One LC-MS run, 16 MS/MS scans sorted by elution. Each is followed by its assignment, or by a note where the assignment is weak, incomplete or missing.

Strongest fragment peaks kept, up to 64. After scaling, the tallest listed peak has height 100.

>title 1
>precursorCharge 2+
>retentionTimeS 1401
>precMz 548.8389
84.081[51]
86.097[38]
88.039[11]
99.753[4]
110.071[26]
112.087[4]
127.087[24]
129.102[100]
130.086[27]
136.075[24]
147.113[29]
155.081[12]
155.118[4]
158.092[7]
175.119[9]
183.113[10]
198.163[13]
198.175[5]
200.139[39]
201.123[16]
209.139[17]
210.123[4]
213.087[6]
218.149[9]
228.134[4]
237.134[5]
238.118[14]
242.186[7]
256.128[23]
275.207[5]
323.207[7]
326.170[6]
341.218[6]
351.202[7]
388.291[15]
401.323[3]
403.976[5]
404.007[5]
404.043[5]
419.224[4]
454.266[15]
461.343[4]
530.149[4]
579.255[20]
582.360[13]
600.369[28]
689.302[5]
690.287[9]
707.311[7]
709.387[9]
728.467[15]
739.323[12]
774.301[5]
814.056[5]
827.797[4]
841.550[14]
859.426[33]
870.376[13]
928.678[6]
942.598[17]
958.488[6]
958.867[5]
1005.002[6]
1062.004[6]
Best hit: GPTIKPDLKK
Probability: 99%
Bonds covered: 7 of 9; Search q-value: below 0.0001; Observed mass: 1095.663 Da
Annotation:
84.081 immonium K-NH3
86.097 immonium L/I
88.039 immonium D
127.087 a2+
129.102 y1-H2O+
130.086 y1-NH3+
147.113 y1+
155.081 b2+
228.134 a3+
238.118 b3-H2O+
256.128 b3+
275.207 y2+
326.170 internal-PDL
351.202 b4-H2O+
388.291 y3+
454.266 internal-IKPD
582.360 y5-H2O+
600.369 y5+
709.387 b7+
728.467 y6+
841.550 y7+
942.598 y8+
Likely also present: NLYQC(cam)GNTK, charge 2, m/z 549.25; its peaks: y4+ 419.224, y5+ 579.255, y6+ 707.311, y7+ 870.376

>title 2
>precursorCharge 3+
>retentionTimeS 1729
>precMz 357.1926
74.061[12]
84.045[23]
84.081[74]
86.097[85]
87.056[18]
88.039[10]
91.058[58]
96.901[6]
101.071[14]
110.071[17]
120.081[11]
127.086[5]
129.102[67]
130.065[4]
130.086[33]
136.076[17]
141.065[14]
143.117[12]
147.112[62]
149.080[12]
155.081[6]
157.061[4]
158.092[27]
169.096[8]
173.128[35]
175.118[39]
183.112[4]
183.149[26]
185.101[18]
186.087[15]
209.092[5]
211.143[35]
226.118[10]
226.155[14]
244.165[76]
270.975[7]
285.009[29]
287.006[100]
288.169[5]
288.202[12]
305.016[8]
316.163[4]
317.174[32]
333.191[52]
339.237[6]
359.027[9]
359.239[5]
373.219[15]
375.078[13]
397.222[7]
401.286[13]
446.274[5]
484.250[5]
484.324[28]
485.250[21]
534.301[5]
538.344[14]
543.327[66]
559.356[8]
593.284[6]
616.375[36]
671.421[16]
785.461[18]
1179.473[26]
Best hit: TVSDEHLLR
Probability: 99%
Bonds covered: 4 of 8; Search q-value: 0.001; Protein match: Basigin (A0A5K4F2R6); Protein's organism: Schistosoma mansoni; Observed mass: 1068.556 Da
Annotation:
74.061 a1+
84.045 immonium E-H2O
86.097 immonium L/I
88.039 immonium D
110.071 immonium H
158.092 y1-NH3+
173.128 a2+
175.118 y1+
183.112 b2-H2O+
288.202 y2+
401.286 y3+
538.344 y4+

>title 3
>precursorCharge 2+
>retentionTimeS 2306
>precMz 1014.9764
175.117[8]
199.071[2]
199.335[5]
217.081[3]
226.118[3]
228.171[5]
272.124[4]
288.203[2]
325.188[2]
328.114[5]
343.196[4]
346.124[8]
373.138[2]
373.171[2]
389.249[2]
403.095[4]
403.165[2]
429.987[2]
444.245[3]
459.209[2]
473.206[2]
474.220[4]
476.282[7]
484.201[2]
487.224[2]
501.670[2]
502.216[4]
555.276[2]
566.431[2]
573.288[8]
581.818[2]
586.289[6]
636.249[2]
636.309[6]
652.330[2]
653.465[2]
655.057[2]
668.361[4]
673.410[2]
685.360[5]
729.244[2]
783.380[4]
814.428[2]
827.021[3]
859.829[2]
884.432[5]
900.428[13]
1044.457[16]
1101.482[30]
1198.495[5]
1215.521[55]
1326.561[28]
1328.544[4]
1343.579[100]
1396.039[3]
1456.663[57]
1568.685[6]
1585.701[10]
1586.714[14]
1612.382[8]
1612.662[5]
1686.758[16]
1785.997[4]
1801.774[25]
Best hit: VKDTEIQNGC(cam)TFC(cam)STIR
Probability: 99%
Bonds covered: 15 of 16; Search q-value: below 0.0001; Protein match: UPAR/Ly6 domain-containing protein (A0A3Q0KD07); Protein's organism: Schistosoma mansoni; Observed mass: 2027.938 Da
Annotation:
175.117 y1+
199.071 internal-DT-H2O
217.081 internal-DT
228.171 b2+
288.203 y2+
325.188 b3-H2O+
328.114 internal-DTE-H2O
343.196 b3+
346.124 internal-DTE
389.249 y3+
444.245 b4+
459.209 internal-DTEI
474.220 internal-KDTE
476.282 y4+
555.276 b5-H2O+
573.288 b5+
636.309 y5+
668.361 b6-H2O+
783.380 y6+
814.428 b7+
884.432 y7+
1044.457 y8+
1101.482 y9+
1198.495 y10-NH3+
1215.521 y10+
1326.561 y11-NH3+
1343.579 y11+
1456.663 y12+
1568.685 y13-NH3+
1585.701 y13+
1586.714 y13+ isotope
1686.758 y14+
1801.774 y15+

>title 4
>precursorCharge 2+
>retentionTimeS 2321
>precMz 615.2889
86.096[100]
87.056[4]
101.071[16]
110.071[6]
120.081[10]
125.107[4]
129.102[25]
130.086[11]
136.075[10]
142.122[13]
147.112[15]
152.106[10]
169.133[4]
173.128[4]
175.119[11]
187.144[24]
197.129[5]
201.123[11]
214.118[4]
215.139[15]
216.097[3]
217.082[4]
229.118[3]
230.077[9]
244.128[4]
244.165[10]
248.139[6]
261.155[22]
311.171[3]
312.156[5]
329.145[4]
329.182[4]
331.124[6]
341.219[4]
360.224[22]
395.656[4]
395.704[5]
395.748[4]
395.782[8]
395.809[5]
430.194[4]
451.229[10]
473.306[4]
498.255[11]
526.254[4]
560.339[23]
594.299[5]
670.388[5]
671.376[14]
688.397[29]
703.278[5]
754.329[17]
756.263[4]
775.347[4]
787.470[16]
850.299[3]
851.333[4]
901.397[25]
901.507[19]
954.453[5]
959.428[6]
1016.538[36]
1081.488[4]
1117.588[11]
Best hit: ISQFC(cam)SGQFR
Probability: 99%
Bonds covered: 5 of 9; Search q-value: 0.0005; Protein match: ethanolamine-phosphate cytidylyltransferase (A0A3Q0KQW9); Protein's organism: Schistosoma mansoni; Observed mass: 1228.563 Da
Annotation:
86.096 immonium L/I
101.071 immonium Q
120.081 immonium F
173.128 a2+
175.119 y1+
201.123 b2+
311.171 b3-H2O+
312.156 b3-NH3+
329.182 b3+
594.299 y5+
754.329 y6+
901.397 y7+
Likely also present: LTDNVQSIVNK, charge 2, m/z 615.84; its peaks: y1+ 147.112, b2+ 215.139, y2+ 261.155, y3+ 360.224, y4+ 473.306, y5+ 560.339, y6+ 688.397, y7+ 787.470, y8+ 901.507, y9+ 1016.538, y10+ 1117.588

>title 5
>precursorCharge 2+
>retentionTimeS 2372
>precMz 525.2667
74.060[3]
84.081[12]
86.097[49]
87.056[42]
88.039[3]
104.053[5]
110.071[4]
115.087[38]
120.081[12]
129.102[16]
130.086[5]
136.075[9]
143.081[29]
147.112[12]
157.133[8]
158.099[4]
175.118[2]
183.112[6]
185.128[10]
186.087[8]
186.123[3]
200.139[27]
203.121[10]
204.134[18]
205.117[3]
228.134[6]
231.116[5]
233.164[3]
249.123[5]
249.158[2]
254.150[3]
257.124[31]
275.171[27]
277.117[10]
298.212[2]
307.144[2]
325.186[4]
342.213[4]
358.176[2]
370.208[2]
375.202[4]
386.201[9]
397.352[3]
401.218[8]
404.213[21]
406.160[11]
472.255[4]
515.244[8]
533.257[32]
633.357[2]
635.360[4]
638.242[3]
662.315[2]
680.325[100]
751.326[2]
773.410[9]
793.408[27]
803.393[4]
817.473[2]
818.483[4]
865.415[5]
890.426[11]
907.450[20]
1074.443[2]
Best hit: AANLFEEAGK
Probability: 99%
Bonds covered: 8 of 9; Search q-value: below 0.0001; Protein match: Putative soluble NSF attachment protein (SNAP) (A0A3Q0KGK8); Protein's organism: Schistosoma mansoni; Observed mass: 1048.519 Da
Annotation:
84.081 immonium K-NH3
86.097 immonium L/I
87.056 immonium N
115.087 a2+
120.081 immonium F
129.102 y1-H2O+
130.086 y1-NH3+
143.081 b2+
147.112 y1+
186.087 internal-AN
186.123 y2-H2O+
200.139 internal-NL-CO
204.134 y2+
228.134 internal-NL
249.123 internal-FE-CO
257.124 b3+
275.171 y3+
277.117 internal-FE
342.213 a4+
370.208 b4+
375.202 internal-NLF
386.201 y4-H2O+
404.213 y4+
406.160 internal-FEE
515.244 y5-H2O+
533.257 y5+
662.315 y6-H2O+
680.325 y6+
793.408 y7+
890.426 y8-NH3+
907.450 y8+

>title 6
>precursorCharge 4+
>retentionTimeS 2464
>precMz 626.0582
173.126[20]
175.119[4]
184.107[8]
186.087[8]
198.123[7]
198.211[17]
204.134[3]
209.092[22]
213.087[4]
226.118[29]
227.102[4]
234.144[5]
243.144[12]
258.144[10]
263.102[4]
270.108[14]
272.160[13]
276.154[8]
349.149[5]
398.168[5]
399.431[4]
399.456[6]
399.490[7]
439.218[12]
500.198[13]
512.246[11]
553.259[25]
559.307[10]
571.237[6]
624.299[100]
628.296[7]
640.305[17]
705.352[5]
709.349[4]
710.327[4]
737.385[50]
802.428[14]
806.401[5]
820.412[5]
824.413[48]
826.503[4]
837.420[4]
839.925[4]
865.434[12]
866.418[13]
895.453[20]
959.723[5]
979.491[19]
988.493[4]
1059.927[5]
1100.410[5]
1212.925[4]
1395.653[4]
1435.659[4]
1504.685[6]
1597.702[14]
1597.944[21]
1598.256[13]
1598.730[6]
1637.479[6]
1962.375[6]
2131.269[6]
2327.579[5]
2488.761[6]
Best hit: NKPGDAGPELKPDTGEASIANYEK
Probability: 90%
Bonds covered: 11 of 23; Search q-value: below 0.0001; Protein match: Succinate dehydrogenase [ubiquinone] flavoprotein subunit, mitochondrial (G4LY63); Protein's organism: Schistosoma mansoni; Observed mass: 2500.204 Da
Annotation:
186.087 internal-AN
209.092 internal-PE-H2O
213.087 internal-PD
226.118 b2-NH3+
227.102 internal-PE
243.144 b2+
258.144 y2-H2O+
270.108 internal-PGD
272.160 internal-ASI
276.154 y2+
349.149 internal-ANY
398.168 internal-PGDAG
439.218 y3+
500.198 internal-PDTGE
512.246 b5+
553.259 y4+
571.237 internal-PDTGEA
624.299 y5+
640.305 b7+
737.385 y6+
806.401 y7-H2O+
824.413 y7+
895.453 y8+
979.491 b10+

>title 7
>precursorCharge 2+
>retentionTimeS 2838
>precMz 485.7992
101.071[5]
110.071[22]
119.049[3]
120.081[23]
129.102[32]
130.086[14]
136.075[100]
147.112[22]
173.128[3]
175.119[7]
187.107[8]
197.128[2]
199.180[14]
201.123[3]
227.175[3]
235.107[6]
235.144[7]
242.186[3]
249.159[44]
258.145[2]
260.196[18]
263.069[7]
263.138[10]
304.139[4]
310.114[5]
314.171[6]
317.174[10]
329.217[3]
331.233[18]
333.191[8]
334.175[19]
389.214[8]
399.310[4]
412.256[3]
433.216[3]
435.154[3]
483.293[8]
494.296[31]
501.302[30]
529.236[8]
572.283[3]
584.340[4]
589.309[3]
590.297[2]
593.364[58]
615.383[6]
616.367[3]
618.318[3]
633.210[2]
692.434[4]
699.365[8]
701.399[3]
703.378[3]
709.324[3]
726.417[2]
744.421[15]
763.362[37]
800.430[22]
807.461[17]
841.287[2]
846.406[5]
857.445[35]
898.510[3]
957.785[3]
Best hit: LLELINQK
Probability: 90%
Bonds covered: 4 of 7; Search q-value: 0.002; Observed mass: 969.584 Da
Annotation:
101.071 immonium Q
129.102 y1-H2O+
130.086 y1-NH3+
147.112 y1+
199.180 a2+
227.175 b2+
258.145 y2-NH3+
389.214 y3+
615.383 y5+
726.417 y6-H2O+
744.421 y6+
807.461 b7-NH3+
Likely also present: KTVTAM(ox)DVVYALK, charge 3, m/z 485.60; its peaks: y2+ 260.196, b3+ 329.217, y3+ 331.233, y4+ 494.296, b5+ 501.302, y5+ 593.364, y6+ 692.434, b7+ 763.362

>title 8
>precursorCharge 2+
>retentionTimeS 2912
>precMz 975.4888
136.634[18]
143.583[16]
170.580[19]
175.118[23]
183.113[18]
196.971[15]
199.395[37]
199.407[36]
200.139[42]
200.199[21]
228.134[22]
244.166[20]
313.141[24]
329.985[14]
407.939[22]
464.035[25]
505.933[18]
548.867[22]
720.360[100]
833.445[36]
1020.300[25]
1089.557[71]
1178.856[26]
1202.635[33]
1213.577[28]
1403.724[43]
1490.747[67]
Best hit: QVMTSNSIQQISNSSLGR
Probability: 90%
Bonds covered: 8 of 17; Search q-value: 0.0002; Protein match: C2 domain-containing protein (A0A5K4F3F5); Protein's organism: Schistosoma mansoni; Observed mass: 1948.963 Da
Annotation:
175.118 y1+
200.139 a2+
228.134 b2+
720.360 y7+
833.445 y8+
1089.557 y10+
1202.635 y11+
1213.577 b11-NH3+
1403.724 y13+
1490.747 y14+

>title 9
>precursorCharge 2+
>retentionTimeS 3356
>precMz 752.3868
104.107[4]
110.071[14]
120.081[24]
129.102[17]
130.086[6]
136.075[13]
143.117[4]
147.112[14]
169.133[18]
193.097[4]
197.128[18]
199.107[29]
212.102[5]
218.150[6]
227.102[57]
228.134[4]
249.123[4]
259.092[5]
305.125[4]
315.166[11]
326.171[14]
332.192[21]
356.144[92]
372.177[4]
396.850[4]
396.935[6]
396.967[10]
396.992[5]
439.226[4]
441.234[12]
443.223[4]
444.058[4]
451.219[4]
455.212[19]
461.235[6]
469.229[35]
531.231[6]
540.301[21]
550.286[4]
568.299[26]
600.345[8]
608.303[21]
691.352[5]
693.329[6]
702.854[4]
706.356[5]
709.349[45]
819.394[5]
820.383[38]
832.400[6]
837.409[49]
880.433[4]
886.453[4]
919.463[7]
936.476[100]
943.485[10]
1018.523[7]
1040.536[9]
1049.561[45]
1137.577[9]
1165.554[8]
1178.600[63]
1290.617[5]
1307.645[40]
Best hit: VPEEIVQTFENAK
Probability: 99%
Bonds covered: 12 of 12; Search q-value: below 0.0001; Protein match: Adenosine deaminase (A0A3Q0KEH2); Protein's organism: Schistosoma mansoni; Observed mass: 1502.759 Da
Annotation:
120.081 immonium F
129.102 y1-H2O+
130.086 y1-NH3+
147.112 y1+
169.133 a2+
197.128 b2+
199.107 internal-PE-CO
218.150 y2+
227.102 internal-PE
228.134 internal-VQ
249.123 internal-TF
259.092 internal-EE
315.166 y3-NH3+
326.171 b3+
332.192 y3+
356.144 internal-PEE
372.177 internal-EEI
443.223 y4-H2O+
455.212 b4+
461.235 y4+
469.229 internal-PEEI
540.301 a5+
550.286 b5-H2O+
568.299 b5+
608.303 y5+
702.854 y12++
709.349 y6+
819.394 y7-H2O+
820.383 y7-NH3+
837.409 y7+
936.476 y8+
1049.561 y9+
1178.600 y10+
1290.617 y11-NH3+
1307.645 y11+

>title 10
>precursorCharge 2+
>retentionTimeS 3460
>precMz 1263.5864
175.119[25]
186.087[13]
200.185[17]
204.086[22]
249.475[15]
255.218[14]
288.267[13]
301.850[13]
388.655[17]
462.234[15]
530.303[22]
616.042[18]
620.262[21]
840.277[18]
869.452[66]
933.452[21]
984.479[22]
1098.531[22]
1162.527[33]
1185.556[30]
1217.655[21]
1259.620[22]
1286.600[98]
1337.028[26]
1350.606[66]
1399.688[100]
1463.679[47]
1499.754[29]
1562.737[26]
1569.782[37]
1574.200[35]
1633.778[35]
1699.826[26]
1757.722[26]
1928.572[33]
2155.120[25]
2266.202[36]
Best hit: GQFTGEC(cam)IAVLTSGGDAQGM(ox)NAAVR
Probability: 90%
Bonds covered: 10 of 24; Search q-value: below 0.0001; Observed mass: 2525.158 Da
Annotation:
175.119 y1+
186.087 b2+
530.303 y5+
620.262 b6+
869.452 y9-CH4SO+
933.452 y9+
984.479 y10-CH4SO+
1098.531 y12-CH4SO+
1162.527 y12+
1185.556 y13-CH4SO+
1259.620 b12-H2O+
1286.600 y14-CH4SO+
1350.606 y14+
1399.688 y15-CH4SO+
1463.679 y15+
1562.737 y16+
1569.782 y17-CH4SO+
1633.778 y17+

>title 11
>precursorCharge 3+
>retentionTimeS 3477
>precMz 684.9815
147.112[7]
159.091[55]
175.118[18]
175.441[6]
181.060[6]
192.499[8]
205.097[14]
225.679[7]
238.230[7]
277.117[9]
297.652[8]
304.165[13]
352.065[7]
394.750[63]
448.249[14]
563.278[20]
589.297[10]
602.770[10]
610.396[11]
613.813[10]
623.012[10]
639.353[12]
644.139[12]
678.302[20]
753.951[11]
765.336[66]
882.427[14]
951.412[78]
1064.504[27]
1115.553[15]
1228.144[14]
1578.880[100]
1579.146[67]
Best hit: ISTDEENSLIWSDDSVSR
Probability: 90%
Bonds covered: 8 of 17; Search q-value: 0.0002; Protein match: Putative centaurin alpha (A0A3Q0KKI3); Protein's organism: Schistosoma mansoni; Observed mass: 2051.923 Da
Annotation:
159.091 immonium W
175.118 y1+
448.249 y4+
563.278 y5+
589.297 y10++
678.302 y6+
765.336 y7+
951.412 y8+
1064.504 y9+

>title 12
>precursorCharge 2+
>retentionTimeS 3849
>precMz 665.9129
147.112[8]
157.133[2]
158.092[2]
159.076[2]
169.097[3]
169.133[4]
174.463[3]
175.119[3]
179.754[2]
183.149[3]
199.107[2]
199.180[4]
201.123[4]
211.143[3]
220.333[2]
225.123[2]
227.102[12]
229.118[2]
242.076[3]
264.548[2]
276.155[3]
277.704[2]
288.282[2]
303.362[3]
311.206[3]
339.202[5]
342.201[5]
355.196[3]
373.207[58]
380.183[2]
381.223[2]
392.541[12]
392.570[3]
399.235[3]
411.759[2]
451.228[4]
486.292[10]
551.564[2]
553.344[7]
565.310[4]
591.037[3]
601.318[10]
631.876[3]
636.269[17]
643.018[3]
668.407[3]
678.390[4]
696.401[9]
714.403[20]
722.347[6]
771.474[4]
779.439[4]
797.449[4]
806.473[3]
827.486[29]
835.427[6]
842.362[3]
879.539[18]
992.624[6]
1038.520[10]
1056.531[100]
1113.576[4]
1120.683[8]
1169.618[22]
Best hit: LPGAINVLPLPAR
Probability: 90%
Bonds covered: 5 of 12; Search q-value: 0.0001; Protein match: Mucin-like protein (A0A3Q0KSZ3); Protein's organism: Schistosoma mansoni; Observed mass: 1329.811 Da
Annotation:
158.092 y1-NH3+
175.119 y1+
183.149 a2+
211.143 b2+
311.206 a4+
339.202 b4+
553.344 y5+
879.539 y8+
992.624 y9+
1120.683 y11+
Likely also present: EIRPSLTGSDILLDIPEK, charge 3, m/z 666.04; its peaks: y1+ 147.112, y2+ 276.155, y3+ 373.207, b3+ 399.235, y4+ 486.292, y5+ 601.318, b6+ 696.401, y6+ 714.403, b7+ 797.449, y7+ 827.486, b10+ 1056.531, b11+ 1169.618

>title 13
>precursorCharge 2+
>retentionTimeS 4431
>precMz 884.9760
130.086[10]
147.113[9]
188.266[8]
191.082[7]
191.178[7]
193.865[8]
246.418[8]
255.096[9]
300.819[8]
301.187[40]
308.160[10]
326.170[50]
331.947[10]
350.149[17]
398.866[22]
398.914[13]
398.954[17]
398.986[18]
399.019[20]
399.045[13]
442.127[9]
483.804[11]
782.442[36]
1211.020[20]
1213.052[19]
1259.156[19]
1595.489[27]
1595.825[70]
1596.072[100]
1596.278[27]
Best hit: DPLVSNLFTPVVGEPGK
Probability: 90%
Bonds covered: 4 of 16; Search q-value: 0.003; Observed mass: 1767.937 Da
Annotation:
130.086 y1-NH3+
147.113 y1+
301.187 y3+
308.160 b3-H2O+
326.170 b3+
782.442 y8+

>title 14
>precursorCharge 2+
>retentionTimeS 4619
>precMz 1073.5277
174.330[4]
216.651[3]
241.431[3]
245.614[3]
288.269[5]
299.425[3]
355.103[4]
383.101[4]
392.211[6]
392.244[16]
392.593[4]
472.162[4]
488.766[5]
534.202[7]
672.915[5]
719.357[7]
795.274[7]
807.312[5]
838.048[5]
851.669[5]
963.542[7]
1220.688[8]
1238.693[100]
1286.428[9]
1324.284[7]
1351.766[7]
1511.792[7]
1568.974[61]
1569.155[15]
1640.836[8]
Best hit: TPC(cam)FEC(cam)LPPLIVASGLDEK
Probability: 90%
Bonds covered: 5 of 18; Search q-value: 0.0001; Protein match: Ubiquitin-like modifier-activating enzyme 5 (G4VPP3); Protein's organism: Schistosoma mansoni; Observed mass: 2145.041 Da
Annotation:
719.357 y7+
795.274 b6+
807.312 internal-PC(cam)FEC(cam)L
1220.688 y12-H2O+
1238.693 y12+
1351.766 y13+
1511.792 y14+
1640.836 y15+

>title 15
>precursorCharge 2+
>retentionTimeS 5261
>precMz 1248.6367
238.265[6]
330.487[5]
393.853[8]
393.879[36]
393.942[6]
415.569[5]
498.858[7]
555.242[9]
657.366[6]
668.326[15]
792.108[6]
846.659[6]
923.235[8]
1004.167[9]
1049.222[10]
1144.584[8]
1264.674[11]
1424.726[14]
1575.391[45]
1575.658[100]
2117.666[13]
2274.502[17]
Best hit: (pyro)-QSLENIYQIPVINTQDIYYAK
Probability: 60%
Other candidates: another sequence or form (40%)
Observed mass: 2495.259 Da
Annotation:
555.242 b5+
657.366 y5+
668.326 b6+
1424.726 y12+

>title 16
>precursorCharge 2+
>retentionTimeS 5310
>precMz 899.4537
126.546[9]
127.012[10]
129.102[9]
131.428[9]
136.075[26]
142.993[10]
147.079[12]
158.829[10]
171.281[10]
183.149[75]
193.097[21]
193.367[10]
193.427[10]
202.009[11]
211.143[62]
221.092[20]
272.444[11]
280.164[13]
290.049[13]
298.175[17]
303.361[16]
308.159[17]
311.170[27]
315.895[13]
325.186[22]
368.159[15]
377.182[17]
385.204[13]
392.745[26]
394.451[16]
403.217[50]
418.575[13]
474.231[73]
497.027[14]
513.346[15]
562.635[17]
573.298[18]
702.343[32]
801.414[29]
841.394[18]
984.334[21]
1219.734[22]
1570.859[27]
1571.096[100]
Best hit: GYFPVNYVEVINPLSS
Probability: 90%
Bonds covered: 4 of 15; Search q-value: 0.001; Observed mass: 1796.893 Da
Annotation:
136.075 immonium Y
193.097 a2+
221.092 b2+
368.159 b3+
385.204 y4-H2O+
403.217 y4+
841.394 b7+

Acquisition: In terms of species, the sample is from Schistosoma mansoni. The enzyme used for digestion was trypsin. Acquisition was done on Q Exactive HF.